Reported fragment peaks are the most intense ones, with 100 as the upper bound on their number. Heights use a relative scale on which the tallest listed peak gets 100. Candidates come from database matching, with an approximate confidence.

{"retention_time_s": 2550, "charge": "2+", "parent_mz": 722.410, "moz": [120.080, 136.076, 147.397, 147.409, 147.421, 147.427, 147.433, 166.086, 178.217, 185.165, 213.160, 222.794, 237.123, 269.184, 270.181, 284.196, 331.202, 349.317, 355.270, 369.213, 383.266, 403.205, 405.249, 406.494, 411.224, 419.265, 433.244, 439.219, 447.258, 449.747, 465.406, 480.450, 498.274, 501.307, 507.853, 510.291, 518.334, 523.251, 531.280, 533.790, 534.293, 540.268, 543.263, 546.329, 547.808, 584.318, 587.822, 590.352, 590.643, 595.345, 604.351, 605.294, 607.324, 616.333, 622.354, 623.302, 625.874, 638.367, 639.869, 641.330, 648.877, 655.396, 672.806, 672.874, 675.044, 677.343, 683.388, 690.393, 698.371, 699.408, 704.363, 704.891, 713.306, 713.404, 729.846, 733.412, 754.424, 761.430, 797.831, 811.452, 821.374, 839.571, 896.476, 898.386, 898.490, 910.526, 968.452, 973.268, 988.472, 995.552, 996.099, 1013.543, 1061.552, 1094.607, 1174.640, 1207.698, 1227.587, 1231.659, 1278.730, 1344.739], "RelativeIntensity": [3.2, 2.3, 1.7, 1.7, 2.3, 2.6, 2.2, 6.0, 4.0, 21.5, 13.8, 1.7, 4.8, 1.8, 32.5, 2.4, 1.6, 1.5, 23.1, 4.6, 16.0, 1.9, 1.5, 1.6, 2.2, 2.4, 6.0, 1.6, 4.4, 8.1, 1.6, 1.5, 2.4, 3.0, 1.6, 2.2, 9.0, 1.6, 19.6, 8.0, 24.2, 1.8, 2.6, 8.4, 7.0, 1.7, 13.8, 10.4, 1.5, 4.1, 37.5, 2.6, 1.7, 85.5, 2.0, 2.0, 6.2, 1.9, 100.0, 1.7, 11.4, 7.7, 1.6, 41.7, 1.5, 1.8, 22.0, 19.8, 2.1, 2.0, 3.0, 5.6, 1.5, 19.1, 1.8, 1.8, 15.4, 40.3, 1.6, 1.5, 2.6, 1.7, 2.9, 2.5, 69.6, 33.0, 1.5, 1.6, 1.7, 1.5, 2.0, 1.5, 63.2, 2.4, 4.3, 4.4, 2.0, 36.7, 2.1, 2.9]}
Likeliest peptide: VLGLYHARPSLAF, probability 0.99
Formula: C69H106N18O16
Monoisotopic mass: 1442.8034 Da
Bond coverage: 11 of 12
Fragment ions:
  120.080 imm(F)
  136.076 imm(Y)
  166.086 y1
  185.165 a2
  213.160 b2
  237.123 y2
  270.181 b3
  284.196 internal LGL
  355.270 a4
  369.213 internal PSLA
  383.266 b4
  447.258 b8-NH3++
  449.747 y8++
  518.334 a5
  531.280 y9++
  534.293 y5
  546.329 b5
  547.808 b10++
  587.822 y10++
  595.345 b11-H2O++
  604.351 b11++
  607.324 y11-H2O++
  616.333 y11++
  639.869 b12++
  655.396 a6
  672.874 y12++
  683.388 b6
  690.393 y6
  713.404 precursor-H2O++
  754.424 b7
  761.430 y7
  898.490 y8
  910.526 b8
  1061.552 y9
  1094.607 b10
  1174.640 y10
  1207.698 b11
  1231.659 y11
  1278.730 b12
  1344.739 y12

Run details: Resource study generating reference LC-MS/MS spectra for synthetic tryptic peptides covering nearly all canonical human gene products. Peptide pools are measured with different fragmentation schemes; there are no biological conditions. Recorded for this sample: run type: standard. Ion dissociation was performed by HCD. Source: synthetic peptides.